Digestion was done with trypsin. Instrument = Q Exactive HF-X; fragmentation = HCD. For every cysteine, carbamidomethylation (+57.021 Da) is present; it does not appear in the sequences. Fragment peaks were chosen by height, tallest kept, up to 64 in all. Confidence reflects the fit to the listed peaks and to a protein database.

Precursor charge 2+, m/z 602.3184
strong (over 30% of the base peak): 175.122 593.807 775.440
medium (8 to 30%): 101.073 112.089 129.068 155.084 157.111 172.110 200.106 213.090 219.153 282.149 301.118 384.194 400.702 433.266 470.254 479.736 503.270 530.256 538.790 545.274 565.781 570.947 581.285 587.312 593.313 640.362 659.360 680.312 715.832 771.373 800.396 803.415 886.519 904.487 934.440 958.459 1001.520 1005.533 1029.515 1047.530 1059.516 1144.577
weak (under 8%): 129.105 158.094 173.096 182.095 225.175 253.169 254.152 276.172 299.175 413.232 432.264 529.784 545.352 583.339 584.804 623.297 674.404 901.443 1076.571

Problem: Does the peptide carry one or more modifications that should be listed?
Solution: No, none.

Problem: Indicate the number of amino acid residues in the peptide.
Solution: Length: 10 residues.

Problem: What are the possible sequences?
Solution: RLYPEGSPER
Posterior probability: 99%

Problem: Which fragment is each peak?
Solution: 112.089: immonium R-NH3 | 157.111: y1-H2O | 158.094: y1-NH3 | 175.122: y1 | 253.169: b2-NH3 | 384.194: y3-NH3 | 433.266: b3 | 545.274: y5 | 593.313: precursor-H2O²⁺ | 593.807: precursor-NH3²⁺ | 659.360: b5 | 771.373: y7 | 803.415: b7 | 934.440: y8 | 1001.520: a9 | 1029.515: b9 | 1047.530: y9

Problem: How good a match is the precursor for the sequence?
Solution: Against the calculated m/z of 602.3095, the error is +14.8 ppm.